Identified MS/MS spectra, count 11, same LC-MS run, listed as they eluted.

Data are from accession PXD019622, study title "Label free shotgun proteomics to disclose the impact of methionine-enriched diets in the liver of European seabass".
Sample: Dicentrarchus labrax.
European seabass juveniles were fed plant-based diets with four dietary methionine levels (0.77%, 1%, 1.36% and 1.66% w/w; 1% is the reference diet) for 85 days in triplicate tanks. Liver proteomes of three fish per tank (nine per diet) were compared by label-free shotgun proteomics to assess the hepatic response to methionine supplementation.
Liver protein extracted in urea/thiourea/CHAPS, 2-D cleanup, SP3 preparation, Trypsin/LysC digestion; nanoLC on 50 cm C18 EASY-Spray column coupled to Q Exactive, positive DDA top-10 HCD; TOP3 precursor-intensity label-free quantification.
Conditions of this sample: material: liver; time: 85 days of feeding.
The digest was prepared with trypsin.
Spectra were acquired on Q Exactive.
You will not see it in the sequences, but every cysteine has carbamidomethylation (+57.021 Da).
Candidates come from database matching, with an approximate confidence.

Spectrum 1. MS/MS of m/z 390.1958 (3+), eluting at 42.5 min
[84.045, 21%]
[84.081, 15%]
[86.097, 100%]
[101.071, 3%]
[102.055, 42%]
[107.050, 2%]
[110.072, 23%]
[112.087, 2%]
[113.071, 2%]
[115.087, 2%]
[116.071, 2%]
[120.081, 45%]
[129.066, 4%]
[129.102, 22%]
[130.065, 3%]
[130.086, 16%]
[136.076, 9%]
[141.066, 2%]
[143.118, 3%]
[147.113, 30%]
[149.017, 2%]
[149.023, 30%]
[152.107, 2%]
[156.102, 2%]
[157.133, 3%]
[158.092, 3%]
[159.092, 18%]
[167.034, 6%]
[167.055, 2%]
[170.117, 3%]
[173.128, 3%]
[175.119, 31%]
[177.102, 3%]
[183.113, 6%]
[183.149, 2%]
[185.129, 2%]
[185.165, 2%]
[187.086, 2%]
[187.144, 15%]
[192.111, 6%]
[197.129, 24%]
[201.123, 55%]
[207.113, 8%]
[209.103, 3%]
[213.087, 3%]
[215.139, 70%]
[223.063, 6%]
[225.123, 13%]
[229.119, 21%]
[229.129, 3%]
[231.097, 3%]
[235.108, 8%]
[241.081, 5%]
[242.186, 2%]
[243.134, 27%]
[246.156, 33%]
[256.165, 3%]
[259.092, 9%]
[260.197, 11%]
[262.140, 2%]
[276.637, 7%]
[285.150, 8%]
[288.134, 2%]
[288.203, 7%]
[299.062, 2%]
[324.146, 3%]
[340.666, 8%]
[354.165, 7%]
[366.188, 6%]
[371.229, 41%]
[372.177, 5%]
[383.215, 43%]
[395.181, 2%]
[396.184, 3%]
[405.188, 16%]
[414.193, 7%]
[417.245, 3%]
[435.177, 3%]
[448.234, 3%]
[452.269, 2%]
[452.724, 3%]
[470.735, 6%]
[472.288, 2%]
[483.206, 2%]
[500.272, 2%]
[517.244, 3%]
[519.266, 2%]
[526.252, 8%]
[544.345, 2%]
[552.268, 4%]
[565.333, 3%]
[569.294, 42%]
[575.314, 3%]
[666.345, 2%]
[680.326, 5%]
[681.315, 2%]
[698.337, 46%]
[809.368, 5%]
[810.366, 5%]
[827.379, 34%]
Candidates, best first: {"VELEEWHAR": "very high"}
Precursor error: -1.5 ppm
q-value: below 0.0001
Protein: Clathrin light chain (clta, A0A8C4GHV0)
Taxon: Dicentrarchus labrax
Order not shown by the fragments: V1-E2
Fragment assignments: 175.119 y1 | 246.156 y2 | 383.215 y3 | 192.111 y3(2+) | 569.294 y4 | 285.150 y4(2+) | 698.337 y5 | 827.379 y6 | 414.193 y6(2+) | 470.735 y7(2+) | 229.119 b2 | 158.092 y1-17 | 229.129 y2-17 | 366.188 y3-17 | 552.268 y4-17 | 276.637 y4-17(2+) | 680.326 y5-18 | 681.315 y5-17 | 340.666 y5-18(2+) | 809.368 y6-18 | 405.188 y6-18(2+) | 526.252 y8-18(2+) | 201.123 a2 | 209.103 internal HA | 215.139 internal EL-28 | 225.123 internal EL-18 | 231.097 internal EE-28 | 241.081 internal EE-18 | 243.134 internal EL | 259.092 internal EE | 324.146 internal WH | 354.165 internal ELE-18 | 372.177 internal ELE | 395.181 internal WHA | 84.045 imm. E-18 | 86.097 imm. L/I | 102.055 imm. E | 110.072 imm. H | 112.087 imm. R-17 | 159.092 imm. W | 810.366 y6-18 13C

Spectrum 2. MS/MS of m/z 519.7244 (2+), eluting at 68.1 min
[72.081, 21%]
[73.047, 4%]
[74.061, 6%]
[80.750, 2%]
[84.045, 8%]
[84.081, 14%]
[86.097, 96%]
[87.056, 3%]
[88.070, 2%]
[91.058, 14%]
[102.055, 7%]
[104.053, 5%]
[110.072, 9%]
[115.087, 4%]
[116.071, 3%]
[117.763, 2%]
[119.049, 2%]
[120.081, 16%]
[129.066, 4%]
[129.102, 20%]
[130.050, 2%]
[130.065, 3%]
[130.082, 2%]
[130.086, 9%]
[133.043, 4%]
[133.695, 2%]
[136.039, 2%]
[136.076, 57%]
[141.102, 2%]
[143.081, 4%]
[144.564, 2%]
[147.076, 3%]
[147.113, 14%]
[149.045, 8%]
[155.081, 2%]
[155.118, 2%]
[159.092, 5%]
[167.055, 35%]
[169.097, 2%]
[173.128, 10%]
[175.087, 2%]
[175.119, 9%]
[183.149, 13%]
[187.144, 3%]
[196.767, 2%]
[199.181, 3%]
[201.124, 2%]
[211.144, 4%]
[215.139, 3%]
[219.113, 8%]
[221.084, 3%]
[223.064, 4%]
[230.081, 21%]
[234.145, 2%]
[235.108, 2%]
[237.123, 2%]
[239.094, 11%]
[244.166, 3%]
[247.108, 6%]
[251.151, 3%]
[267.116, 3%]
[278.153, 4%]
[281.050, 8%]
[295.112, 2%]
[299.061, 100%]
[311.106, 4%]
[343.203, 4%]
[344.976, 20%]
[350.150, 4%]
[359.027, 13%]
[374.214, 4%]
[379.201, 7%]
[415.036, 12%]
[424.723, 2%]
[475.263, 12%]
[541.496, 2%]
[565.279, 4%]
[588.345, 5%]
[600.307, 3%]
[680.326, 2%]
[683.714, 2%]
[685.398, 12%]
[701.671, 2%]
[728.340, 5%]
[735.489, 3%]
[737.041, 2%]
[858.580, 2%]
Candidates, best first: {"YM[Oxidation]YWTMK": "high"}
Precursor error: -0.8 ppm
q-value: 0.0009
Protein: Fumarylacetoacetase (fah, A0A8C4GL82)
Taxon: Dicentrarchus labrax
Order not shown by the fragments: Y1-M2
Fragment assignments: 147.113 y1 | 278.153 y2 | 379.201 y3 | 565.279 y4 | 728.340 y5 | 311.106 b2 | 129.102 y1-18 | 130.086 y1-17 | 247.108 b2-64 | 74.061 imm. T | 84.081 imm. K-17 | 104.053 imm. M | 136.076 imm. Y | 159.092 imm. W

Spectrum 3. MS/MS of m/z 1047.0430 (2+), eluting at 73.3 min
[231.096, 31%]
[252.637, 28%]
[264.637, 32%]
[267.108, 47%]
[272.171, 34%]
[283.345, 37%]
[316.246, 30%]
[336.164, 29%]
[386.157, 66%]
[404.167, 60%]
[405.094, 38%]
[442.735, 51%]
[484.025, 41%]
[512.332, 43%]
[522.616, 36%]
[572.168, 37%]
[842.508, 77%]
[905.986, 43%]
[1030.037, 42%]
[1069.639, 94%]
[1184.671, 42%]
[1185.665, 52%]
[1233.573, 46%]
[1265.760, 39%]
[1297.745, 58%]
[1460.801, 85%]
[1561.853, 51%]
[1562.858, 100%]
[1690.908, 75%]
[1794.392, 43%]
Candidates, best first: {"EHHQTYLDLNPTTGVIVR": "high"}
Precursor error: +0.6 ppm
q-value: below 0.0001
Protein: Lysosome membrane protein 2 (LOC127370461, A0A8C4F2D3)
Taxon: Dicentrarchus labrax
Order not shown by the fragments: E1-H2, L9-N10, P11-R18
Fragment assignments: 842.508 y8 | 1069.639 y10 | 1184.671 y11 | 1297.745 y12 | 1460.801 y13 | 1561.853 y14 | 267.108 b2 | 404.167 b3 | 386.157 b3-18 | 1233.573 b10-18 | 1185.665 y11 13C

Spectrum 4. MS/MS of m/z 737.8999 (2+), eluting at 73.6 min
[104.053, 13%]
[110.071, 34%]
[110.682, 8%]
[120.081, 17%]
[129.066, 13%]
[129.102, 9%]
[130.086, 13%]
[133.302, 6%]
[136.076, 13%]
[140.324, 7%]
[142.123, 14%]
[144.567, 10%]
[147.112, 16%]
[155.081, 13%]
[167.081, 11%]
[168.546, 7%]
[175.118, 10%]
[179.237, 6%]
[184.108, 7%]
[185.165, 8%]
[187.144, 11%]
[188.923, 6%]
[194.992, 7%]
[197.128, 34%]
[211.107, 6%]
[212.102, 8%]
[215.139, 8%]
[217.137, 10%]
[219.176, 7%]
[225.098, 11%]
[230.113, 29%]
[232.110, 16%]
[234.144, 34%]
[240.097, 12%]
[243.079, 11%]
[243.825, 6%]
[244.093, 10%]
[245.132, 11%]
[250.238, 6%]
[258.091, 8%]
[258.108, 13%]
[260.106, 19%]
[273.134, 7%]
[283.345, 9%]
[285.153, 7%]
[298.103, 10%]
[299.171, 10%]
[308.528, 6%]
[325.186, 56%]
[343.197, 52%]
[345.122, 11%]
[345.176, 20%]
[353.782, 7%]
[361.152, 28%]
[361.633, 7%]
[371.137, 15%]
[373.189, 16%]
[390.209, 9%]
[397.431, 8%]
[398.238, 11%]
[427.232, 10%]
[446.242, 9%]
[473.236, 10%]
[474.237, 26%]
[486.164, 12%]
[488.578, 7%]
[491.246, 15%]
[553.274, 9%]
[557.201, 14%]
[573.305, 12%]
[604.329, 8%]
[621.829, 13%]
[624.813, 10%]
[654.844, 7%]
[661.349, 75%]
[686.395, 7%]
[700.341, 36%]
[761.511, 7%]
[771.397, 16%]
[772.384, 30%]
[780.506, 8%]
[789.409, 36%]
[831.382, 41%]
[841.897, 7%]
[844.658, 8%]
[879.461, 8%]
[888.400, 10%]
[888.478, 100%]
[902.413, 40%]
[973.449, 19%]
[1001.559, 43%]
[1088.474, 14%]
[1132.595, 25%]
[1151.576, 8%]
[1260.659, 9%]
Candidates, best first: {"LTQMIVQGLQESK": "very high"}
Precursor error: -0.6 ppm
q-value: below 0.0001
Protein: Translocation protein SEC63 homolog (sec63, A0A8C4DXC7)
Taxon: Dicentrarchus labrax
Order not shown by the fragments: L1-T2, Q10-E11
Fragment assignments: 147.112 y1 | 234.144 y2 | 491.246 y4 | 604.329 y5 | 661.349 y6 | 789.409 y7 | 888.478 y8 | 1001.559 y9 | 1132.595 y10 | 1260.659 y11 | 215.139 b2 | 343.197 b3 | 474.237 b4 | 686.395 b6 | 129.102 y1-18 | 130.086 y1-17 | 345.176 y3-18 | 473.236 y4-18 | 771.397 y7-18 | 772.384 y7-17 | 621.829 y11-18(2+) | 197.128 b2-18 | 325.186 b3-18 | 187.144 a2 | 446.242 a4 | 212.102 internal TQ-18 | 217.137 internal MI-28 | 230.113 internal TQ | 232.110 internal QM-28 | 240.097 internal QE-18 | 245.132 internal MI | 258.108 internal QE | 260.106 internal QM | 285.153 internal VQG | 299.171 internal QGL | 361.152 internal TQM | 373.189 internal QMI | 398.238 internal IVQG | 427.232 internal QGLQ | 104.053 imm. M
Probable second peptide in the scan: EMQDAAMFYTNR (2+, m/z 738.82): 175.118 y1 | 390.209 y3 | 553.274 y4 | 700.341 y5 | 831.382 y6 | 902.413 y7 | 973.449 y8 | 1088.474 y9

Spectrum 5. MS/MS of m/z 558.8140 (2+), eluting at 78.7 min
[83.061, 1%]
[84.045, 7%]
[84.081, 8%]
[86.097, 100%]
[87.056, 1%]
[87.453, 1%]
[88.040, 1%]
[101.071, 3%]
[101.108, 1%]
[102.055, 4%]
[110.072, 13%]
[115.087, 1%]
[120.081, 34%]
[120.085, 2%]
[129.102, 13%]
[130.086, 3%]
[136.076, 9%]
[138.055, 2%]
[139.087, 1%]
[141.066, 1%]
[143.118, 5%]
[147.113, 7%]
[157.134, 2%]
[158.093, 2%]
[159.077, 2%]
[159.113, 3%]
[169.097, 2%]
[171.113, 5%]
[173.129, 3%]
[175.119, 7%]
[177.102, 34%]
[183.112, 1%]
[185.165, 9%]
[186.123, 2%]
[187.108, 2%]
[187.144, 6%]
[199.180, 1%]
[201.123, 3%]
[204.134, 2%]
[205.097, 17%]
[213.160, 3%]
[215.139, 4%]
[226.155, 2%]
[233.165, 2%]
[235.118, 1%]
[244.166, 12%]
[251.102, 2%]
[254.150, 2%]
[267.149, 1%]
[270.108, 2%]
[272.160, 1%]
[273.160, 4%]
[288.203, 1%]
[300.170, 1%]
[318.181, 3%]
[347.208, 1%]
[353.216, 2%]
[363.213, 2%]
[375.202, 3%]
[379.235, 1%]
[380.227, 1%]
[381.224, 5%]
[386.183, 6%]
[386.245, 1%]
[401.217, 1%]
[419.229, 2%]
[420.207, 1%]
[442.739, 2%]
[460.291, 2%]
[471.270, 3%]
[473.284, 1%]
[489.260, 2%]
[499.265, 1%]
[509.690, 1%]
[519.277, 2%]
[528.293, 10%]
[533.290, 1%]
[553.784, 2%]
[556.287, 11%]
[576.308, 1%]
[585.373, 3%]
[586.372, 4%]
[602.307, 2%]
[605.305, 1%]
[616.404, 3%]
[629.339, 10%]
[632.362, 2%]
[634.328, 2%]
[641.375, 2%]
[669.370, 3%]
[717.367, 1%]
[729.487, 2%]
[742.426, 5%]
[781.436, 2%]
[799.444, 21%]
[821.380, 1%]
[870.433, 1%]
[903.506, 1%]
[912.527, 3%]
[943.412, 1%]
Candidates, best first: {"GFLGLTFHPK": "very high"}
Precursor error: +0.6 ppm
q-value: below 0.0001
Order not shown by the fragments: G1-F2
Fragment assignments: 147.113 y1 | 244.166 y2 | 381.224 y3 | 528.293 y4 | 629.339 y5 | 742.426 y6 | 799.444 y7 | 912.527 y8 | 205.097 b2 | 318.181 b3 | 375.202 b4 | 129.102 y1-18 | 130.086 y1-17 | 226.155 y2-18 | 363.213 y3-18 | 781.436 y7-18 | 300.170 b3-18 | 177.102 a2 | 347.208 a4 | 143.118 internal LG-28 | 171.113 internal LG | 187.144 internal LT-28 | 215.139 internal LT | 235.118 internal HP | 254.150 internal GLT-18 | 272.160 internal GLT | 386.183 internal TFH | 419.229 internal GLTF | 499.265 internal LTFH | 84.081 imm. K-17 | 86.097 imm. L/I | 101.108 imm. K | 110.072 imm. H | 120.081 imm. F

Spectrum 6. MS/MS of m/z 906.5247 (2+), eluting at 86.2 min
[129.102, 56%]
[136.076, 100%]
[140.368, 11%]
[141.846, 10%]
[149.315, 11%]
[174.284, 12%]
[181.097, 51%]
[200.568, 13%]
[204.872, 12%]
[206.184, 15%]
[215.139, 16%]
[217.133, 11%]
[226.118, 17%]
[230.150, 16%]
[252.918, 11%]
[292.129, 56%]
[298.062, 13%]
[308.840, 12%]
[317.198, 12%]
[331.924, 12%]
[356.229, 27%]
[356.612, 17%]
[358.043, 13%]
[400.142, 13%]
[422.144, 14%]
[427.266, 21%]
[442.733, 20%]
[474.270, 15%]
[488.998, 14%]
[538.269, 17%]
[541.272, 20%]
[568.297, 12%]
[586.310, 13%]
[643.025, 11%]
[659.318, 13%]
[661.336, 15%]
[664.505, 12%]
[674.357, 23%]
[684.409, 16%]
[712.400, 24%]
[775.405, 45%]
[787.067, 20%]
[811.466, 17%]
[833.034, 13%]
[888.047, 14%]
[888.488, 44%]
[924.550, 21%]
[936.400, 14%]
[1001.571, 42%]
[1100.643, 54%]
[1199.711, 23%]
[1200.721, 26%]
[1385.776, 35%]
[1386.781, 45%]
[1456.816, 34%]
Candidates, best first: {"KNIAGEVVLITGAGSGIGR": "high"}
Precursor error: +4.6 ppm
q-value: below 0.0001
Protein: Epidermal retinal dehydrogenase 2 (LOC127370060, A0A8P4K722)
Taxon: Dicentrarchus labrax
Order not shown by the fragments: K1-I3, G5-E6, G12-R19
Fragment assignments: 674.357 y8 | 775.405 y9 | 888.488 y10 | 1001.571 y11 | 1100.643 y12 | 1199.711 y13 | 1385.776 y15 | 1456.816 y16 | 356.229 b3 | 427.266 b4 | 712.400 b7 | 811.466 b8 | 924.550 b9 | 226.118 b2-17 | 1200.721 y13 13C | 1386.781 y15 13C

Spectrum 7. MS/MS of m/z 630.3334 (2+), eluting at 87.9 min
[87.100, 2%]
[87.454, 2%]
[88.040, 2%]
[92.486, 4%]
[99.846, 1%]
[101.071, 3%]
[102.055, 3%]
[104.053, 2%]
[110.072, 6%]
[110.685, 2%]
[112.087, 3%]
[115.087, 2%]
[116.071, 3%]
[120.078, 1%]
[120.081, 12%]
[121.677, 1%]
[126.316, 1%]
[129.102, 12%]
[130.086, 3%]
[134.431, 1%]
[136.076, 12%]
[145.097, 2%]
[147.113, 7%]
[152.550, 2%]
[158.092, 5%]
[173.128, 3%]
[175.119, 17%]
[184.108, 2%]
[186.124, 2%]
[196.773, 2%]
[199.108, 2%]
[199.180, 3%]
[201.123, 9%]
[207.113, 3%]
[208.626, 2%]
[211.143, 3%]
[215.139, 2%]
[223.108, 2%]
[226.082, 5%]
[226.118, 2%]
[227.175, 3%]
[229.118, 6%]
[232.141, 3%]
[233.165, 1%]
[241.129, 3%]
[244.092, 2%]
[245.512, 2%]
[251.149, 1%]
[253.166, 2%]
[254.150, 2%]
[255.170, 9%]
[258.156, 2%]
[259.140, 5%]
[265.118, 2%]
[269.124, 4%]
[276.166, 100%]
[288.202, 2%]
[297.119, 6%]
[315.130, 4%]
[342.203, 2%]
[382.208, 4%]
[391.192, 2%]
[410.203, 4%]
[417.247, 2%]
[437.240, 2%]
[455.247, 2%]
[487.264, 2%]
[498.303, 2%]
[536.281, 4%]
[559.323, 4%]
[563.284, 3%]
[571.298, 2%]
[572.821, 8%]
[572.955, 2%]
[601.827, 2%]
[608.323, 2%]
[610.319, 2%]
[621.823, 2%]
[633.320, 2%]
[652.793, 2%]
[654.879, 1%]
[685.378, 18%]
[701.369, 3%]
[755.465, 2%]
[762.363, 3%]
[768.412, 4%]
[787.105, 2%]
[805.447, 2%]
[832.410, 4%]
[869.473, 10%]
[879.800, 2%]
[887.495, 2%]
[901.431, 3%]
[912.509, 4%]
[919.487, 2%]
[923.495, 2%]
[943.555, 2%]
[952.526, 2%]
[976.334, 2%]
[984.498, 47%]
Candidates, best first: {"DLIRELEDTR": "very high"}
Precursor error: +0.4 ppm
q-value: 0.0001
Protein: Myosin-9 (LOC127357124, A0A8C4IEE6)
Taxon: Dicentrarchus labrax
Order not shown by the fragments: L6-E7
Fragment assignments: 175.119 y1 | 276.166 y2 | 391.192 y3 | 633.320 y5 | 762.363 y6 | 572.821 y9(2+) | 229.118 b2 | 342.203 b3 | 498.303 b4 | 869.473 b7 | 984.498 b8 | 158.092 y1-17 | 258.156 y2-18 | 259.140 y2-17 | 901.431 y7-17 | 610.319 b5-17 | 88.040 a1 | 201.123 a2 | 621.823 parent-17(2+) | 199.180 internal LI-28 | 227.175 internal LI | 102.055 imm. E | 112.087 imm. R-17

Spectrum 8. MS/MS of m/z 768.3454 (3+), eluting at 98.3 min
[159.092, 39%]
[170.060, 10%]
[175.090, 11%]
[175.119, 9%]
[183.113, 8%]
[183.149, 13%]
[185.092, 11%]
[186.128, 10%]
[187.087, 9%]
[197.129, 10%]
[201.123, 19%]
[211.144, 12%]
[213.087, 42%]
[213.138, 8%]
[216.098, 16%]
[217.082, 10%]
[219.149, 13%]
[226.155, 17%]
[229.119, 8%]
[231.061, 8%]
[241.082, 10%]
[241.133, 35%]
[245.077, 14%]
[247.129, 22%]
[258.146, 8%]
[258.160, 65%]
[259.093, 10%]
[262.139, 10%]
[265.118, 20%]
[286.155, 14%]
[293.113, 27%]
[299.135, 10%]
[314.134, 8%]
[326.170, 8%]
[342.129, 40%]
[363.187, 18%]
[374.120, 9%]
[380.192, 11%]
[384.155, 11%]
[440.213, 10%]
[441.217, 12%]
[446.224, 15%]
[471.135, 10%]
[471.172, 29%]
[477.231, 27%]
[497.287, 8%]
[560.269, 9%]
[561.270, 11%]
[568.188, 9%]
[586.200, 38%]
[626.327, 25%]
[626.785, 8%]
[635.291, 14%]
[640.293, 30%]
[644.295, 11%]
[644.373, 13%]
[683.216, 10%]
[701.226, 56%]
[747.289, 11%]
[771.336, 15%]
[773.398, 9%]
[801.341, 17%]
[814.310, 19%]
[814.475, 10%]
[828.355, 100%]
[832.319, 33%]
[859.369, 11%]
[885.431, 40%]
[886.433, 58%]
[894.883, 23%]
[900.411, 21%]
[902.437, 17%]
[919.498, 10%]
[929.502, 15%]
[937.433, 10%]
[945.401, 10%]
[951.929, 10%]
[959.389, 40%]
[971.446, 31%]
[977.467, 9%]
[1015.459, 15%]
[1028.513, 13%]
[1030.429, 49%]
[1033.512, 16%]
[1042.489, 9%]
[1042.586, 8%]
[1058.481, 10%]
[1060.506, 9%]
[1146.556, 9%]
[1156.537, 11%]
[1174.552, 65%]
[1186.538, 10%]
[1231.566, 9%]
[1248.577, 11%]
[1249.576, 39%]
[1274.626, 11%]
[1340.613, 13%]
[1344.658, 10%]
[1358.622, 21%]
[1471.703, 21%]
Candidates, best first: {"YEEELHVASQTALPDEEDDL": "very high"}
Precursor error: +0.8 ppm
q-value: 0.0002
Protein: GTP-binding nuclear protein Ran (ran, A0A8C4GWR3)
Taxon: Dicentrarchus labrax
Order not shown by the fragments: Y1-E2, E3-H6, P14-D18, D19-L20
Fragment assignments: 247.129 y2 | 832.319 y7 | 945.401 y8 | 293.113 b2 | 801.341 b6 | 900.411 b7 | 971.446 b8 | 1058.481 b9 | 1186.538 b10 | 644.295 b11(2+) | 1358.622 b12 | 1471.703 b13 | 229.119 y2-18 | 814.310 y7-18 | 635.291 b11-18(2+) | 1340.613 b12-18 | 265.118 a2

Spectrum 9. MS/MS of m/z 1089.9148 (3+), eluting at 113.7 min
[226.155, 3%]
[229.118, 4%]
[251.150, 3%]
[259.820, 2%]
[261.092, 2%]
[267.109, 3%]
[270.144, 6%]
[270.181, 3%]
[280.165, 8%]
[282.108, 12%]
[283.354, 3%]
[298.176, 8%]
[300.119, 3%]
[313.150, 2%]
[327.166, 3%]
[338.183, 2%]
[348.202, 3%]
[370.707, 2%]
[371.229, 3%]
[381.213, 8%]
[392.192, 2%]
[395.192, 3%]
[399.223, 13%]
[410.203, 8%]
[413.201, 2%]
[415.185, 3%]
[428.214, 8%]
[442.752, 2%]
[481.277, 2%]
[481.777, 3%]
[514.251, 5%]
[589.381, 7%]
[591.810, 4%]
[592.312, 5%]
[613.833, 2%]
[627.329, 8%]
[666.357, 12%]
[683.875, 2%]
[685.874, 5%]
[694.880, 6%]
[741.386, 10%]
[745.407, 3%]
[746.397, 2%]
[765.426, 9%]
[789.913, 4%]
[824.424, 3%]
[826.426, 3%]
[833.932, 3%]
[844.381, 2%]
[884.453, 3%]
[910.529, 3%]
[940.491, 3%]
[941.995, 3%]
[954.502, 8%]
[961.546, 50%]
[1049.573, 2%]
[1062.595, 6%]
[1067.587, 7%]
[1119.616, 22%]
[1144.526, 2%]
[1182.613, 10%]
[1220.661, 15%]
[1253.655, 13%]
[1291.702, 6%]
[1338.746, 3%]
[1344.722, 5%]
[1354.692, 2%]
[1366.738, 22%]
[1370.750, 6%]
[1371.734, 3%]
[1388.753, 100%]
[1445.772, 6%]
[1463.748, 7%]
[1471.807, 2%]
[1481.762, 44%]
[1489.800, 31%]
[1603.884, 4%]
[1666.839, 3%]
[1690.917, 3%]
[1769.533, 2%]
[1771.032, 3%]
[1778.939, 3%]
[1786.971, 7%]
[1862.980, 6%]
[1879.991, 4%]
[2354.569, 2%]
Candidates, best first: {"KPIHLSYDIDAIDPSITPATGTPVVGGLTYR": "very high"}
Precursor error: +1.2 ppm
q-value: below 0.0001
Protein: Arginase (arg1, A0A8C4DTM0)
Taxon: Dicentrarchus labrax
Order not shown by the fragments: K1-P2, I3-L5, S6-D8, S15-I16, P23-V24, G26-T29, Y30-R31
Fragment assignments: 338.183 y2 | 666.357 y6 | 765.426 y7 | 961.546 y9 | 481.277 y9(2+) | 1062.595 y10 | 1119.616 y11 | 1220.661 y12 | 1291.702 y13 | 1388.753 y14 | 694.880 y14(2+) | 1489.800 y15 | 745.407 y15(2+) | 1786.971 y18 | 226.155 b2 | 589.381 b5 | 954.502 b8 | 1067.587 b9 | 1182.613 b10 | 591.810 b10(2+) | 1253.655 b11 | 627.329 b11(2+) | 1366.738 b12 | 683.875 b12(2+) | 1481.762 b13 | 741.386 b13(2+) | 789.913 b14(2+) | 1778.939 b16 | 1879.991 b17 | 940.491 b17(2+) | 592.312 y5-17 | 1370.750 y14-18 | 1371.734 y14-17 | 685.874 y14-18(2+) | 1049.573 b9-18 | 1463.748 b13-18 | 824.424 b15-18(2+) | 1338.746 a12 | 229.118 internal DI | 251.150 internal IH | 270.144 internal TPA | 280.165 internal PSI-18 | 282.108 internal DPS-18 | 298.176 internal PSI | 300.119 internal DPS | 327.166 internal PATG | 348.202 internal PIH | 399.223 internal PSIT | 413.201 internal IDPS | 415.185 internal DIDA | 428.214 internal PATGT

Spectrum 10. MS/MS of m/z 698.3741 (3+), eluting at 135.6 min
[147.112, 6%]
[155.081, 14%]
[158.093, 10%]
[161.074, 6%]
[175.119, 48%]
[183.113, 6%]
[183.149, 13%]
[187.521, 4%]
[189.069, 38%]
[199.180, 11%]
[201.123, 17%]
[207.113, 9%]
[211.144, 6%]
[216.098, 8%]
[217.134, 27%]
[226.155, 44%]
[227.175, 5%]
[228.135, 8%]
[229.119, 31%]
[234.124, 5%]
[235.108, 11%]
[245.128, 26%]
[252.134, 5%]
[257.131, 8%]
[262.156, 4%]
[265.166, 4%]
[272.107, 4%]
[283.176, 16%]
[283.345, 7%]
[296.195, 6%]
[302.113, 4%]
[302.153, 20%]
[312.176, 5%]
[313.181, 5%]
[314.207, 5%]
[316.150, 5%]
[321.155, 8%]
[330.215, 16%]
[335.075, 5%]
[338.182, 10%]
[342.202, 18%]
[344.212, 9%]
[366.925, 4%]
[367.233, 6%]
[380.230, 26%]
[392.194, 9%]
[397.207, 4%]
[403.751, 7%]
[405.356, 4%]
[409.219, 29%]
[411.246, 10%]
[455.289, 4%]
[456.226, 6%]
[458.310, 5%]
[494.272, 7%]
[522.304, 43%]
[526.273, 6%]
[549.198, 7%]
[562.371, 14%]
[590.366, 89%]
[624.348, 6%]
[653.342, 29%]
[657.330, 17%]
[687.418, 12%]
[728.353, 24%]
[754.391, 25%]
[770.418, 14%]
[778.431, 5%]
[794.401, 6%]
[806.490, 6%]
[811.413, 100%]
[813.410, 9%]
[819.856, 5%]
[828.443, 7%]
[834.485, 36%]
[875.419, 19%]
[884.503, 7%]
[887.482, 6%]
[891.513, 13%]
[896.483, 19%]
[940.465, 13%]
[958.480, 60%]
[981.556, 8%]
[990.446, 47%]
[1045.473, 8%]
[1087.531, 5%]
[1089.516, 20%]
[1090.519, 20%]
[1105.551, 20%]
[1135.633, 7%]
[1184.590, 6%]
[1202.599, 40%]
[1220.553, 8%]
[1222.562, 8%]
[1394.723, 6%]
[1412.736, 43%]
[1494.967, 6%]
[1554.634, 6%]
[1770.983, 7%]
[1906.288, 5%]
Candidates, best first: {"MGIPGPKPIPFFGTMLAYR": "very high"}
Precursor error: +0.1 ppm
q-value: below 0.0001
Order not shown by the fragments: M1-G2, P4-G5, P6-K7
Fragment assignments: 175.119 y1 | 338.182 y2 | 409.219 y3 | 522.304 y4 | 653.342 y5 | 754.391 y6 | 811.413 y7 | 958.480 y8 | 1105.551 y9 | 1202.599 y10 | 1412.736 y12 | 896.483 y16(2+) | 189.069 b2 | 302.153 b3 | 456.226 b5 | 778.431 b8 | 891.513 b9 | 1135.633 b11 | 158.093 y1-17 | 321.155 y2-17 | 392.194 y3-17 | 397.207 y7-18(2+) | 940.465 y8-18 | 1087.531 y9-18 | 1184.590 y10-18 | 1394.723 y12-18 | 887.482 y16-18(2+) | 161.074 a2 | 155.081 internal PG | 183.149 internal IP-28 | 207.113 internal AY-28 | 211.144 internal IP | 217.134 internal PF-28 | 226.155 internal PK | 235.108 internal AY | 245.128 internal PF | 252.134 internal PGP | 283.176 internal GPK | 380.230 internal PGPK | 590.366 internal PGPKPI
Probable second peptide in the scan: LDLLSDTNMVDFAMDVHR (3+, m/z 698.00): 229.119 b2 | 312.176 y2 | 342.202 b3 | 411.246 y3 | 455.289 b4 | 526.273 y4 | 728.353 y6 | 875.419 y7 | 990.446 y8 | 1089.516 y9 | 1220.553 y10

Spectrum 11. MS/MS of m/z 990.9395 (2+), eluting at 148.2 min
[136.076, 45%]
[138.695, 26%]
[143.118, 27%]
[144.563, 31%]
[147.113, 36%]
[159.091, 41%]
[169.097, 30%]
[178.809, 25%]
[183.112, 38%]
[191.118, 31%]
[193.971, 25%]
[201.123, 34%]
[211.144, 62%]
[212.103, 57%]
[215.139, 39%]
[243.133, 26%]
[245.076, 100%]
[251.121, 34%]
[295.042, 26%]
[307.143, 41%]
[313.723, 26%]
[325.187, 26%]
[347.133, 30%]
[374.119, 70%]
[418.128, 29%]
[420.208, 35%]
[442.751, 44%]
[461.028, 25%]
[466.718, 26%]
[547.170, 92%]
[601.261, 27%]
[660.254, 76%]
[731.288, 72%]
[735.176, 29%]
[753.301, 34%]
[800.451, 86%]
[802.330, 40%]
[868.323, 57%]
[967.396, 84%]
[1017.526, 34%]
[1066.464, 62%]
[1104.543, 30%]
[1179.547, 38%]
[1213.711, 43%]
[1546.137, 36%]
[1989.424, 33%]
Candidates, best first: {"[Acetyl]-MEDEIAALVVDNGSGMCK": "very high"}
Precursor error: +0.3 ppm
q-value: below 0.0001
Order not shown by the fragments: M1-D3, N12-M16
Fragment assignments: 147.113 y1 | 307.143 y2 | 753.301 y7 | 868.323 y8 | 967.396 y9 | 1066.464 y10 | 1179.547 y11 | 418.128 b3 | 547.170 b4 | 660.254 b5 | 731.288 b6 | 802.330 b7 | 374.119 internal EDE